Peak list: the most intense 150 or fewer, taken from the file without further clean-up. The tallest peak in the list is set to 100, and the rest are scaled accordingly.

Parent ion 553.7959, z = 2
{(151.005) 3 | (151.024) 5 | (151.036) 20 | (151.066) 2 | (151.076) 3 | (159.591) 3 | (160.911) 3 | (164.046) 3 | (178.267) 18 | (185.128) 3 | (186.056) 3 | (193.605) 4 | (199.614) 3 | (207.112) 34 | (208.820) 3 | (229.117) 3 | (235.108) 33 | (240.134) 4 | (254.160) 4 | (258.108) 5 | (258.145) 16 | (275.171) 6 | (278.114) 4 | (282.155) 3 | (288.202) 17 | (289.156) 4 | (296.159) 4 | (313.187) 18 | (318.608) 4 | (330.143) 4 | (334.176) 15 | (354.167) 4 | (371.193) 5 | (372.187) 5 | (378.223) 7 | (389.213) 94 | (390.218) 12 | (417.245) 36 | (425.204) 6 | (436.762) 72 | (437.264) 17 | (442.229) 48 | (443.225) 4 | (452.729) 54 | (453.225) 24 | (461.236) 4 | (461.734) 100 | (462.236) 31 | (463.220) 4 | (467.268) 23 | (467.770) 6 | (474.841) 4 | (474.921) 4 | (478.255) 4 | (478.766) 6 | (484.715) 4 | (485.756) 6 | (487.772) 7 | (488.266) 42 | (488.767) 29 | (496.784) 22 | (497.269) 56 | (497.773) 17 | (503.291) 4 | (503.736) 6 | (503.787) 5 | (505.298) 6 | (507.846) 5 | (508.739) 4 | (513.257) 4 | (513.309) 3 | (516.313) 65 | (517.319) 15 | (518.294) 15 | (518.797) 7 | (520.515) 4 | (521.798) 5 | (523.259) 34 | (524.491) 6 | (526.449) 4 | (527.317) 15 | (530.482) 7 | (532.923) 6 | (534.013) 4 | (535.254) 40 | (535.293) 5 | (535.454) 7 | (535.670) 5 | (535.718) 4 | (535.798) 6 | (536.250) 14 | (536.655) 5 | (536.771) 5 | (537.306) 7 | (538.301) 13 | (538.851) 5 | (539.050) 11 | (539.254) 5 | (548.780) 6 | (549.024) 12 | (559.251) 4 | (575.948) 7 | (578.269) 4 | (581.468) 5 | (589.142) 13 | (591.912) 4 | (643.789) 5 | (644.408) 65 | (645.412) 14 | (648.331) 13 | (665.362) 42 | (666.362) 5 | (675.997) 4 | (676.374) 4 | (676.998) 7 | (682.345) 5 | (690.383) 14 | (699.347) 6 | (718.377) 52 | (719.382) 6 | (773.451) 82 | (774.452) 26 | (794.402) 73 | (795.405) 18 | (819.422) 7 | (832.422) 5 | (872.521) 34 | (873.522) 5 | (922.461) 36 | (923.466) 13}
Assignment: ALQEIYNQK, 0.99
Mods: none
Formula: C49H79N13O16
Share of listed intensity explained: 38%
Backbone bonds with an ion: 5 of 8
Protein match: 1-acyl-sn-glycerol-3-phosphate acyltransferase gamma (AGPAT3, Q9NRZ7)
Protein positions: 283-291
Species: Homo sapiens
Neutral mass: 1105.577 Da
Order taken from the database: A1-L2, I5-Y6, Q8-K9
Assignments: y2 +QK = 275.171; y3 +N = 389.213; y5 +IY = 665.362; y6 +E = 794.402; y7 +Q = 922.461; y7^2 = 461.734; b2 +AL = 185.128; b3 +Q = 313.187; b4 +E = 442.229; b6 +IY = 718.377; b7 +N = 832.422; y2-NH3 = 258.145; y3-NH3 = 372.187; y4-NH3 = 535.254; y5-NH3 = 648.331; y7-H2O^2 = 452.729; y7-NH3^2 = 453.225; b3-NH3 = 296.159; b4-NH3 = 425.204; b5-H2O = 537.306; internal-LQE = 371.193; y3 isotope = 390.218; y7^2 isotope = 462.236; y5 isotope = 666.362; b6 isotope = 719.382; y6 isotope = 795.405; y7 isotope = 923.466
Likely co-fragmented peptide: AYVEKVERL [z=2] - b2 = 235.108; y2 = 288.202; b3 = 334.176; y3 = 417.245; b4 = 463.220; y4 = 516.313; y5 = 644.408; b6 = 690.383; y6 = 773.451; b7 = 819.422; y7 = 872.521

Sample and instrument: The sample is from Homo sapiens. Note that the peptides were measured with no protease digestion. Fragmentation was done with CID.